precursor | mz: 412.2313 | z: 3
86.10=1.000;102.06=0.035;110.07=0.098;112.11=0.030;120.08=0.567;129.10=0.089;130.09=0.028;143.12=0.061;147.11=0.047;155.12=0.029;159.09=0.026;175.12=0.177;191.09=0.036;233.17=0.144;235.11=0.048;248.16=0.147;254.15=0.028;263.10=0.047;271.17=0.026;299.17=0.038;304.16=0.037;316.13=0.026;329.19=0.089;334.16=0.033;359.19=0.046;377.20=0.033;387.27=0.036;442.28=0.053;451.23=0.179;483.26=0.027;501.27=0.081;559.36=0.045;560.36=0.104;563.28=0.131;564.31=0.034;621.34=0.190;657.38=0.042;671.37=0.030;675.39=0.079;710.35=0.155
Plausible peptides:
#1 KAETALGLFER [99%]
Modifications: none
Chemical formula: C55H91N15O17
Calculated mass: 1233.6717 Da
Share of listed intensity explained: 57%
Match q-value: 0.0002
Explained peaks: 175.12 (y1), 304.16 (y2), 451.23 (y3), 564.31 (y4), 621.34 (y5), 501.27 (b5), 671.37 (b7), 483.26 (b5-18), 86.10 (imm(L/I)), 102.06 (imm(E)), 120.08 (imm(F))

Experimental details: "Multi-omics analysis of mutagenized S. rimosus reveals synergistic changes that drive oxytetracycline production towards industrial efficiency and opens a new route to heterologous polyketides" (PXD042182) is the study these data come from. Derived from Streptomyces rimosus subsp. rimosus. Experimental condition: material: cells. For digestion, trypsin was used. Acquired on Q Exactive HF. Peaks come from MaxQuant's processed lists, in which most multiply charged fragments are given as 1+.